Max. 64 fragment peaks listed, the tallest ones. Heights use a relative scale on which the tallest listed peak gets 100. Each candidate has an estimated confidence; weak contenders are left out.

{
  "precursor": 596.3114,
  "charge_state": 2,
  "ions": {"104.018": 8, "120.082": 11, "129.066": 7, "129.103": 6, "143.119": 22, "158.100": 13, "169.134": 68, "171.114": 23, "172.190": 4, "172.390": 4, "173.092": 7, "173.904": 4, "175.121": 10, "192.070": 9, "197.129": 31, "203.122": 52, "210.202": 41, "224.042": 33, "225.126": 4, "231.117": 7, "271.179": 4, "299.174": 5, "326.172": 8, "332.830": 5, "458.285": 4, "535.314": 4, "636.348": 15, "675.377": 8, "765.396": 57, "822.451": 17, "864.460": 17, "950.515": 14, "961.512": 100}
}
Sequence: MVPVETVFNR
Chance of being right: 99%
PTMs: none; Mass error: -3.0 ppm; Explained intensity: 61%; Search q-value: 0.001; Protein's organism: Bacillus subtilis
Labelled peaks: y1 (175.121), y5 (636.348), y6 (765.396), y7 (864.460), y8 (961.512), b2 (231.117), a2 (203.122), internal VP-CO (169.134), internal VP (197.129), internal PVE (326.172), immonium F (120.082)

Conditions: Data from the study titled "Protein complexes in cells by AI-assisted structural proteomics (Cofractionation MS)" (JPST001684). The sample derives from Bacillus subtilis subsp. subtilis str. 168. Recorded for this sample: strain: 168. Protease for the digest: trypsin. Instrument: Q Exactive.